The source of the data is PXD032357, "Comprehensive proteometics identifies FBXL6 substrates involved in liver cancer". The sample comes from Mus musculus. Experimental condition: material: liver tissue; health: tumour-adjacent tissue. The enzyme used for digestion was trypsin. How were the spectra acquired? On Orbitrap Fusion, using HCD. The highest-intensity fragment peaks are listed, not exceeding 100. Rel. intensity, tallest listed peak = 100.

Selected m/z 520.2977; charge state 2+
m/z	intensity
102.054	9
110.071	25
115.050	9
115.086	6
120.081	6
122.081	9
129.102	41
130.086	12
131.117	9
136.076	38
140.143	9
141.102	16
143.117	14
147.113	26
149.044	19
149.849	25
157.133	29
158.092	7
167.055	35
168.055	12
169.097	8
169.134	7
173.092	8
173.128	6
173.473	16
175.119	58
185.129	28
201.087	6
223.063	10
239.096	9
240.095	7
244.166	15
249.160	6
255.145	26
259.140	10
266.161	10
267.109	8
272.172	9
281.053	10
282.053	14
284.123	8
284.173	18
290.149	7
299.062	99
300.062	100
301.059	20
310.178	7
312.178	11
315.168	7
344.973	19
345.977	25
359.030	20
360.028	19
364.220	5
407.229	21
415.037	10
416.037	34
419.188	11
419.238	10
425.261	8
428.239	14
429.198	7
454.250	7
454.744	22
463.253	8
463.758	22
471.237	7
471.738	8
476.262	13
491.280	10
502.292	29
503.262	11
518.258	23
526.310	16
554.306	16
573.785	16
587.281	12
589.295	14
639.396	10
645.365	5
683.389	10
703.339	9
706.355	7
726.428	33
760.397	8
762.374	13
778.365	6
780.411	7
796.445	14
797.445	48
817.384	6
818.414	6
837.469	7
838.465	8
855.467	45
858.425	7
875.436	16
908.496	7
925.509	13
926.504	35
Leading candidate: LAESLK[+114.0429]HK (99%)
Mods: a diglycine remnant of ubiquitin on K6; Monoisotopic mass: 1038.5822 Da; Precursor mass error: -1.3 ppm; Backbone bonds with an ion: 7 of 7; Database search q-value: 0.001; From protein: Cytochrome P450 7A1 (Cyp7a1, Q64505); Protein positions: 238-245; Protein's organism: Mus musculus; Order not fixed by the main ion series: none
Marked peaks: 102.054 (imm(E)), 110.071 (imm(H)), 129.102 (y1-H2O), 130.086 (y1-NH3), 147.113 (y1), 157.133 (a2), 185.129 (b2), 266.161 (y2-H2O), 284.173 (y2), 419.238 (y6-H2O 2+), 428.239 (y6 2+), 463.758 (y7 2+), 526.310 (y3), 639.396 (y4), 726.428 (y5), 837.469 (y6-H2O), 855.467 (y6), 908.496 (y7-H2O), 926.504 (y7)